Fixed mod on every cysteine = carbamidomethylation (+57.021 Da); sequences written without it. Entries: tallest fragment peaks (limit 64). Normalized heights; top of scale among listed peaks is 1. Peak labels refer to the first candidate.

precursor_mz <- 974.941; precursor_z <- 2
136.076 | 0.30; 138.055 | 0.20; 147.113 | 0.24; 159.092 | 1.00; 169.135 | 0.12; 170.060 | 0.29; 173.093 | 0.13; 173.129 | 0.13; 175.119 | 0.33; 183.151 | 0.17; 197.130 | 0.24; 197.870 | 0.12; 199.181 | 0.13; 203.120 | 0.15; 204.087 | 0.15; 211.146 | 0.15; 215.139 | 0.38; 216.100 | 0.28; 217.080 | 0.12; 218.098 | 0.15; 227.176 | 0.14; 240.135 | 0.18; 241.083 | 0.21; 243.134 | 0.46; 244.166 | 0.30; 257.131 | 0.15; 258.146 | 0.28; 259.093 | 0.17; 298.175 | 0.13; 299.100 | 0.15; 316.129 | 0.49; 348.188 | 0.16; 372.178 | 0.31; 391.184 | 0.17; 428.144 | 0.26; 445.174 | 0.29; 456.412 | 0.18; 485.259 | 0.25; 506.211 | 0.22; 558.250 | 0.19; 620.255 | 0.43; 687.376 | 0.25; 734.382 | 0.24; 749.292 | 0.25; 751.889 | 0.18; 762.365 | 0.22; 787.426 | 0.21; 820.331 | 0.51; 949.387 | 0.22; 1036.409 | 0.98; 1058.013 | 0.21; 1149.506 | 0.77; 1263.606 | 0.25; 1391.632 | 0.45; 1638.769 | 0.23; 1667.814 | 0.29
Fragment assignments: 147.11 y1 +K, 391.18 y3 +DE, 506.21 y4 +D, 620.26 y5 +N, 749.29 y6 +E, 820.33 y7 +A, 949.39 y8 +E, 1036.41 y9 +S, 1149.51 y10 +L, 1391.63 y12 +EL, 243.13 b2 +LE, 558.25 b4 +WE, 258.15 y2-18, 215.14 a2, 199.18 LL-28 internal, 227.18 LL internal, 241.08 EE-18 internal, 259.09 EE internal, 316.13 EW internal, 372.18 EEL internal, 445.17 EWE internal, 485.26 EELL internal, 159.09 imm(W)
Top candidate: LEWEELLSEAENDDEK
Est. probability: 0.95
Modifications: none
Molecular formula: C83H125N19O35
Explained intensity: 56%
Backbone bonds with an ion: 11 of 15
Neutral mass: 1947.867 Da

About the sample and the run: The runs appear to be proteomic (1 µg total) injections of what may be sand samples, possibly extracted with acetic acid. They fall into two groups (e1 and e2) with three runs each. The digesting enzyme was trypsin. The spectra were recorded with HCD fragmentation.